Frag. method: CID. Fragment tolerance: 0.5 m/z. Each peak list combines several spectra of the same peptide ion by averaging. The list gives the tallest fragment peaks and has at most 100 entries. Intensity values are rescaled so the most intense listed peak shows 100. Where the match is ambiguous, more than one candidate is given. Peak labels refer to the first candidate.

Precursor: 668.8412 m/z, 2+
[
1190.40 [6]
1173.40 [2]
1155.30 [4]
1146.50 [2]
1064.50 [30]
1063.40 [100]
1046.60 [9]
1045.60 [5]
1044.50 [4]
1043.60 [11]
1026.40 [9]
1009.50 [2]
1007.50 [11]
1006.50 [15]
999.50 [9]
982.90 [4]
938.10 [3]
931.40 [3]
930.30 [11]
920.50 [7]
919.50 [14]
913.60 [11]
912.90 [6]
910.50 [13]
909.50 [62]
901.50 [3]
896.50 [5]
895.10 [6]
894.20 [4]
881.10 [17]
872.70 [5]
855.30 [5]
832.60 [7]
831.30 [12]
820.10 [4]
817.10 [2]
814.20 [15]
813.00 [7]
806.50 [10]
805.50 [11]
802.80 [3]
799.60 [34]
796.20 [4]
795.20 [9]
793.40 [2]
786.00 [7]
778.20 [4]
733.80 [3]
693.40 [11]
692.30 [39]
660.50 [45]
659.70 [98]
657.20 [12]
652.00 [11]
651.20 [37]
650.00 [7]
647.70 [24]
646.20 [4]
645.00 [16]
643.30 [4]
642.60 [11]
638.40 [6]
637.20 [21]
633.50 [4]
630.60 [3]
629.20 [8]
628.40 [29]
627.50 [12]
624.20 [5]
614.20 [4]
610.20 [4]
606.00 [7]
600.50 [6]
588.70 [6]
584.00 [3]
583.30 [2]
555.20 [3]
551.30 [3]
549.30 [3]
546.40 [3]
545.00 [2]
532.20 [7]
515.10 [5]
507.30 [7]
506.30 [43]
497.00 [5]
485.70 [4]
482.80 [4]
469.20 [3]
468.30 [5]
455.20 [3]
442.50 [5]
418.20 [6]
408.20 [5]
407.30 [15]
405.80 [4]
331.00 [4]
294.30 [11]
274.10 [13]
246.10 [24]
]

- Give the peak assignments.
  294.30 = y2 +M[Oxidation]K, 407.30 = y3 +I, 506.30 = y4 +V, 692.30 = y5 +W, 805.50 = y6 +L, 919.50 = y7 +N, 1006.50 = y8 +S, 1063.40 = y9 +G, 274.10 = b2 +C[Carbamidomethyl]I, 418.20 = b4 +GS, 532.20 = b5 +N, 831.30 = b7 +LW, 930.30 = b8 +V, 1043.60 = b9 +I, 901.50 = y7-H2O, 1045.60 = y9-H2O, 515.10 = b5-NH3, 1026.40 = b9-NH3, 246.10 = a2, 659.70 = prec-H2O++, 408.20 = y3 13C, 507.30 = y4 13C, 693.40 = y5 13C, 920.50 = y7 13C, 931.40 = b8 13C, 1007.50 = y8 13C, 1044.50 = b9 13C, 1064.50 = y9 13C

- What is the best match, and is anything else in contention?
  C[Carbamidomethyl]IGSNLWVIM[Oxidation]K (firm, 99%)